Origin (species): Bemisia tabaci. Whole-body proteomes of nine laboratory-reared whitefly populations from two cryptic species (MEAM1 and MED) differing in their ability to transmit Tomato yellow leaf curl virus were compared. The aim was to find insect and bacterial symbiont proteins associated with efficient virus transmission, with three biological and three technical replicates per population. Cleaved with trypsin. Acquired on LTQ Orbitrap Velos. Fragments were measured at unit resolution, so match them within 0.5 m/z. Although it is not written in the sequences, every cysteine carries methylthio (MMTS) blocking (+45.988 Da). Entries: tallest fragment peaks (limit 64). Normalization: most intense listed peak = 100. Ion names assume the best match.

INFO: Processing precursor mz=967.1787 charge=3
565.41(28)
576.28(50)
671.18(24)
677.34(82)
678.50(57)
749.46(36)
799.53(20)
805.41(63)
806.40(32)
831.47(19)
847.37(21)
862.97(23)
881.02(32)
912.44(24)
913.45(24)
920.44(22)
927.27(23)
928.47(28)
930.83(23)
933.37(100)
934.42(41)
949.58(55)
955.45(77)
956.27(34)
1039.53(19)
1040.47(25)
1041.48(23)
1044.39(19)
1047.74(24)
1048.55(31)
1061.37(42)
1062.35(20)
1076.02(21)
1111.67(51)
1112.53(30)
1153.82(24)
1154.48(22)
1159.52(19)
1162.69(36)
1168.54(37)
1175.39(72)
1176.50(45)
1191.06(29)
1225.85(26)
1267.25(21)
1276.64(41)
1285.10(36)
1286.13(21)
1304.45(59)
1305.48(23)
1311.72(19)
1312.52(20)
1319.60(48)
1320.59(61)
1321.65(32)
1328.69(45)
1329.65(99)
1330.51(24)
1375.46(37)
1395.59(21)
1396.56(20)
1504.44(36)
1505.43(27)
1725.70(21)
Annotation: 576.28 [y(6)], 677.34 [y(7)], 805.41 [y(8)], 933.37 [y(9)], 1061.37 [y(10)], 1175.39 [y(11)], 1304.45 [y(12)], 1375.46 [y(13)], 1504.44 [y(14)], 930.83 [y(17)^2], 1076.02 [y(19)^2], 1111.67 [y(20)^2], 1329.65 [y(24)^2], 565.41 [b(5)], 749.46 [b(7)], 912.44 [b(8)], 1040.47 [b(9)], 1395.59 [b(12)], 862.97 [b(15)^2], 920.44 [b(16)^2], 1048.55 [b(18)^2], 1162.69 [b(20)^2], 1191.06 [b(21)^2], 1285.10 [b(23)^2], 1328.69 [b(24)^2], 1044.39 [y(10)-17], 1039.53 [b(18)-17^2 or b(18)-18^2], 1168.54 [b(10) or y(21)^2], 806.40 [y(8) 13C], 934.42 [y(9) 13C], 1062.35 [y(10) 13C], 1176.50 [y(11) 13C], 1305.48 [y(12) 13C], 1396.56 [b(12) 13C], 1505.43 [y(14) 13C]
Peptide call: LKPLLIAYQQQVEAENQQQTGSTSPK
Confidence: 0.99
Chemical formula: C126H207N35O43; Bond coverage: 18 of 25; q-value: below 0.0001; Measured neutral mass: 2898.514 Da; Residues whose order the peaks leave open: L1-K2, P3-L5, Q10-V12, S22-T23, P25-K26